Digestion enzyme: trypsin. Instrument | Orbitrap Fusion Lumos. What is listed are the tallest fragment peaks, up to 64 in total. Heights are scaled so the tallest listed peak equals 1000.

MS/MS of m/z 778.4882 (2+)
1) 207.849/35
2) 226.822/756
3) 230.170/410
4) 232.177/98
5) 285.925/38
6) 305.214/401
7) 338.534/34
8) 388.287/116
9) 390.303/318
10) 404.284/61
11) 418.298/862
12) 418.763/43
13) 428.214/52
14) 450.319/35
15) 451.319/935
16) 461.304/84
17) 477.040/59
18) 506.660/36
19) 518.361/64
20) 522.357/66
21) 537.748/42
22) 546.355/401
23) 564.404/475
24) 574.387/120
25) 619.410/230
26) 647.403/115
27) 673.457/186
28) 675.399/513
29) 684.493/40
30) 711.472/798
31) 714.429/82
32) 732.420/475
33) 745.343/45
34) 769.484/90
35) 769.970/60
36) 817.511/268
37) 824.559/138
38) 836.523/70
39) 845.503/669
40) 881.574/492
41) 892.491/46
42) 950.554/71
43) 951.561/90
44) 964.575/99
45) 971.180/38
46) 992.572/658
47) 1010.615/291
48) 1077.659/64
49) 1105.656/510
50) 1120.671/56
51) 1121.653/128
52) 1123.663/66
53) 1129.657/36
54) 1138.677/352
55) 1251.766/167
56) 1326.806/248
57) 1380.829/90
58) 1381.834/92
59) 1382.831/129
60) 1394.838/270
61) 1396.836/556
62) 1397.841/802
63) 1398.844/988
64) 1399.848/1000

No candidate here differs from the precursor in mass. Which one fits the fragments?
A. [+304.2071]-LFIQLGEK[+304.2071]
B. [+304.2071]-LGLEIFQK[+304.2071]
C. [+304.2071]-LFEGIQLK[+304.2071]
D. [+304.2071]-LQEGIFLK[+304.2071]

D; [+304.2071]-LQEGIFLK[+304.2071]. Matched b and y fragment ions: 4 for A, 4 for B, 6 for C and 14 for D.

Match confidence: 0.99
Peak annotations:
ion	m/z
intact tag	305.214
a1	390.303
b1	418.298
internal QEGI	428.214
y1	451.319
a2	518.361
b2	546.355
y2	564.404
a3	647.403
b3	675.399
y3	711.472
b4	732.420
p-H2O++	769.484
p-NH3++	769.970
a5	817.511
y4	824.559
b5	845.503
y5	881.574
a6	964.575
b6	992.572
y6	1010.615
a7	1077.659
b7	1105.656
y7-H2O	1120.671
y7-NH3	1121.653
y7	1138.677